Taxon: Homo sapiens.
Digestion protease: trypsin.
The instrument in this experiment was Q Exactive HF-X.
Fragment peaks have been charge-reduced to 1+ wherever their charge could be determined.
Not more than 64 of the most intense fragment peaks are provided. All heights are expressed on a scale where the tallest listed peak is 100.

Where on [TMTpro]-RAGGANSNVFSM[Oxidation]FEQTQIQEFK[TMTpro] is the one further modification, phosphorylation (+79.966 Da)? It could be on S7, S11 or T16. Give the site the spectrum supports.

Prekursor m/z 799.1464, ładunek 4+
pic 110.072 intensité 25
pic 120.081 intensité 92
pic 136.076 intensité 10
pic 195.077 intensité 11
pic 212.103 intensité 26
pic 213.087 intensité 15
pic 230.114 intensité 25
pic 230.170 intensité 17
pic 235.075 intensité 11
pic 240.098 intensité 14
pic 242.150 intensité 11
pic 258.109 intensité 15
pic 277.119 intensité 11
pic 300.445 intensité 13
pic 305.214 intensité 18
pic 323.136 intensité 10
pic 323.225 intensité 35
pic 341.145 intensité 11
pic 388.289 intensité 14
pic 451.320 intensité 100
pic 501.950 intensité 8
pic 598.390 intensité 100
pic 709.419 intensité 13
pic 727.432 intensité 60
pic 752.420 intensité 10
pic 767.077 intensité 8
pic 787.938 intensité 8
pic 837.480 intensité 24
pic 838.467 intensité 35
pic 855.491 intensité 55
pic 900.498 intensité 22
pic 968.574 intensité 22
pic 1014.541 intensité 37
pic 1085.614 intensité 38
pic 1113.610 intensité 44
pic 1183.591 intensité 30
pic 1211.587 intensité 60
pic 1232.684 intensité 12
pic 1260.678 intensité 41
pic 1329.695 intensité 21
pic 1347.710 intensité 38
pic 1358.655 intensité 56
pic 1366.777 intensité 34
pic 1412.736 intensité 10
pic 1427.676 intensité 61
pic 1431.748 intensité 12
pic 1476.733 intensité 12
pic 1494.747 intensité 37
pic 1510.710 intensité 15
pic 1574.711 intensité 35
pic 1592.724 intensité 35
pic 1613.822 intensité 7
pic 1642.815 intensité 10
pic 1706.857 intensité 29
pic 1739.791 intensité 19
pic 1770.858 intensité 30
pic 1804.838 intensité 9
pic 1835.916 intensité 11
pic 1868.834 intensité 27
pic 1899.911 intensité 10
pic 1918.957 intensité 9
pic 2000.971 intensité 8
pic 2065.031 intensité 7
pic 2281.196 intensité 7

So it is S7: [TMTpro]-RAGGANS[Phospho]NVFSM[Oxidation]FEQTQIQEFK[TMTpro]. What is seen for b9 at 1211.587, b10 at 1358.655 and y12 at 1835.916 fits S7 and does not fit S11. The evidence from b9 at 1211.587, b10 at 1358.655 and b12 at 1592.724 fits S7 and not T16.

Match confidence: 99%
Explained peaks: y1 at 451.32; y2 at 598.39; Imm-F at 120.08; b11-H2O at 1427.68; y3 at 727.43; b9 at 1211.59; b10 at 1358.66; y4 at 855.49; b9-H3PO4 at 1113.61; b10-H3PO4 at 1260.68; b11-H3PO4 at 1347.71; b12-H3PO4 at 1494.75; b8-H3PO4 at 1014.54; b12 at 1592.72; y4-NH3 at 838.47; b12-H2O at 1574.71; a9 at 1183.59; b14-H3PO4 at 1770.86; b14 at 1868.83; internal QT-H2O at 212.10; internal QT at 230.11; y4-H2O at 837.48; b7-H3PO4 at 900.50; y5 at 968.57; b13 at 1739.79; intact tag at 305.21; internal EQ at 258.11; internal EQ-H2O at 240.10; y3-H2O at 709.42; internal SM[Oxidation] at 235.08; y12 at 1835.92; internal FE at 277.12; internal QI at 242.15; b14-CH4SO at 1804.84; y14-NH3 at 2065.03